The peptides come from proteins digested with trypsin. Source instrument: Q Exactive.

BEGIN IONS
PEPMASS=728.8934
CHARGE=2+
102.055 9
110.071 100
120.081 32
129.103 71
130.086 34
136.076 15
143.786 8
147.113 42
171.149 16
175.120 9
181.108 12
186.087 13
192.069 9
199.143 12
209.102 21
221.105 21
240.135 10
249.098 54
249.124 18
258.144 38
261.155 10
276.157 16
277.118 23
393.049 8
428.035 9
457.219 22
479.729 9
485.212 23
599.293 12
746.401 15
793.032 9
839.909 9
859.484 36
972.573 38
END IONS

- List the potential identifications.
  FEAHLIQQTLEK
Match confidence: secure, 99%

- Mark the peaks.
  imm. H 110.071
y1-18 129.103
y1 147.113
y8 972.573
y2-18 258.144
y7 859.484
y1-17 130.086
imm. F 120.081
b4 485.212
b2 277.118
a4 457.219
AH internal 209.102
a2 249.124
y2 276.157
y6 746.401
AH-28 internal 181.108
imm. E 102.055

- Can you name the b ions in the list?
  b2 and b4.

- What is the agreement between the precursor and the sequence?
  The deviation from the calculated m/z of 728.8934 is 0.0 ppm.

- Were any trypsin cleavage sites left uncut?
  None.